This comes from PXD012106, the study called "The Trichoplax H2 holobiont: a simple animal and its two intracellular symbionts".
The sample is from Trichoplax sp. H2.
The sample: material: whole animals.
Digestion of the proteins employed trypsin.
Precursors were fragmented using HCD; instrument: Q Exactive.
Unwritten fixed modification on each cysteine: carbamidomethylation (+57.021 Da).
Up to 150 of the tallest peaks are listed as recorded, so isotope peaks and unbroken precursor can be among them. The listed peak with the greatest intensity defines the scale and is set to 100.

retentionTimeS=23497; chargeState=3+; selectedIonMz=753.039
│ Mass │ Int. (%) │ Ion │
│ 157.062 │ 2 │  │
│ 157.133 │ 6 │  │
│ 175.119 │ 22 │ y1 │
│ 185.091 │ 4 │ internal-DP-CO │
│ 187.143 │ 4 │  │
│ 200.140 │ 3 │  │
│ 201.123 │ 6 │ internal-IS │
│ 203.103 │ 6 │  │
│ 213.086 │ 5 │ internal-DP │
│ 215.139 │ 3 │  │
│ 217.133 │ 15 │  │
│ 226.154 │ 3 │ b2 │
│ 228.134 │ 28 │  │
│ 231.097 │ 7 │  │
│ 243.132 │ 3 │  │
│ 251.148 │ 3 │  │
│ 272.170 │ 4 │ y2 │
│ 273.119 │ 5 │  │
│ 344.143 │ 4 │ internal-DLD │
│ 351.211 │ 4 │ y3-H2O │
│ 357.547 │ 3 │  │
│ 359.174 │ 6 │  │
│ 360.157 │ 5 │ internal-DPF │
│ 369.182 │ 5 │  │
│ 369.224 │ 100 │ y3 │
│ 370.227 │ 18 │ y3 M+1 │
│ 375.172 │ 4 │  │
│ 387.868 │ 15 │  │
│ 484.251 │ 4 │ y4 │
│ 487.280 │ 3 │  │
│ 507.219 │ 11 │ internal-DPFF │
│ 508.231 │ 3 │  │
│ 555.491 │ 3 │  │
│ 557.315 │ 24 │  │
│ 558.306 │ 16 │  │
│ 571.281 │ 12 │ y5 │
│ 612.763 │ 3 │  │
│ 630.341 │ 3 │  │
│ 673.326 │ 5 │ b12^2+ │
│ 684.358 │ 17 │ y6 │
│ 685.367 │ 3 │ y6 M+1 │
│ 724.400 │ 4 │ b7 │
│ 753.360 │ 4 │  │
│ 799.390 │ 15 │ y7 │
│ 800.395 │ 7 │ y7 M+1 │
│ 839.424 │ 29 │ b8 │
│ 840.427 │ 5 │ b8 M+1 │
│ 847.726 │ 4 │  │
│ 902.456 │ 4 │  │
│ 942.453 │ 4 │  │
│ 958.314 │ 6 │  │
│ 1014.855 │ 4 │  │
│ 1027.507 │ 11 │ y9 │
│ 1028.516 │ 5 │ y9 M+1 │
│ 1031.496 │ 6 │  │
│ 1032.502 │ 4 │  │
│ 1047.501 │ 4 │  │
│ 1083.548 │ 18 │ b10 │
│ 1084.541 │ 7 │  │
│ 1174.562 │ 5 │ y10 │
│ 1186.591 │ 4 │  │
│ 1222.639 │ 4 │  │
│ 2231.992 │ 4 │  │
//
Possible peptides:
  KPAVNDVDPFFDLDISDPPR	99%
Formula: C102H153N25O33 | Theoretical neutral mass: 2256.1063 Da | Share of listed intensity explained: 58% | Backbone bonds with an ion: 13 of 19 | Source protein: non-specific serine/threonine protein kinase (TRIADDRAFT_49700, B3RLT4) | Location: 327-346 | Observed mass: 2256.095 Da